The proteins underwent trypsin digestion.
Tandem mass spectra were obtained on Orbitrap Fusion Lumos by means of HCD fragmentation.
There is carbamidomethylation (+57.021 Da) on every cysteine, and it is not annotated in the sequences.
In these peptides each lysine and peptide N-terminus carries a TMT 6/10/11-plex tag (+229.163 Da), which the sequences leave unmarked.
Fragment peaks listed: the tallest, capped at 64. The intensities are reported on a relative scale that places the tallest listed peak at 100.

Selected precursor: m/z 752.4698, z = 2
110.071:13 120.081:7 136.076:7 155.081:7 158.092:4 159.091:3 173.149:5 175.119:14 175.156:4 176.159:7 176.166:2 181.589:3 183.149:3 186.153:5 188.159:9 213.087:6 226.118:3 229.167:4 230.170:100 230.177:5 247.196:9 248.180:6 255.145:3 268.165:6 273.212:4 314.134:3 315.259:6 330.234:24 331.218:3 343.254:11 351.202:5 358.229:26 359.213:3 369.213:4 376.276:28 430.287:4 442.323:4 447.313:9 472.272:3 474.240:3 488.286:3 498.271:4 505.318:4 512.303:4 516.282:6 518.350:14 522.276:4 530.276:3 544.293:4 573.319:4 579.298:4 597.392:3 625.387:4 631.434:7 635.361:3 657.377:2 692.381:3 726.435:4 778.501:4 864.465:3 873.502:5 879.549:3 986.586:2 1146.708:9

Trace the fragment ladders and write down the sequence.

Precursor m/z = 752.4698, charge = 2+, neutral mass = 1502.925 Da.

For the y series, read from the C-terminus and start from water plus a proton (19.018):
y1 376.276: +357.258 = K(+229.16)
y2 447.313: +71.037 = A
y3 518.350: +71.037 = A
y4 631.434: +113.084 = L/I
y5 778.501: +147.067 = F
y6 879.549: +101.048 = T
y? 1146.708: +267.159 = an unassigned stretch
Gap from the last y ion to MH+: 357.22 = Q with the terminal +229.16

b ladder as read from the N-terminus, with a proton (1.007) as the base:
b1 358.229: +357.222 = Q with the terminal +229.16
b3 512.303: +154.074 = possibly G + P (order not shown)
b4 625.387: +113.084 = L/I
b5 726.435: +101.048 = T
b6 873.502: +147.067 = F
b7 986.586: +113.084 = L/I
Spacing between the final b ion and MH+ minus water: 499.34 = an unassigned stretch

These steps get as far as Q[gap 154.074]LTFLAAK, leaving the gaps open. Leu and Ile weigh the same, so both are written L.

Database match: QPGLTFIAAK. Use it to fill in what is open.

154.074 Da is PG, whose residues add up to 154.074.
The whole peptide comes to 1502.923 Da, against 1502.925 measured.

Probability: 99%
Labelled peaks: 376.276 (y1); 447.313 (y2); 518.350 (y3); 631.434 (y4); 778.501 (y5); 879.549 (y6); 1146.708 (y9); 358.229 (b1); 512.303 (b3); 625.387 (b4); 726.435 (b5); 873.502 (b6); 986.586 (b7); 430.287 (y2-NH3); 330.234 (a1); 597.392 (a4); 268.165 (internal PGL); 369.213 (internal PGLT); 516.282 (internal PGLTF); 120.081 (imm. F); 230.170 (intact tag)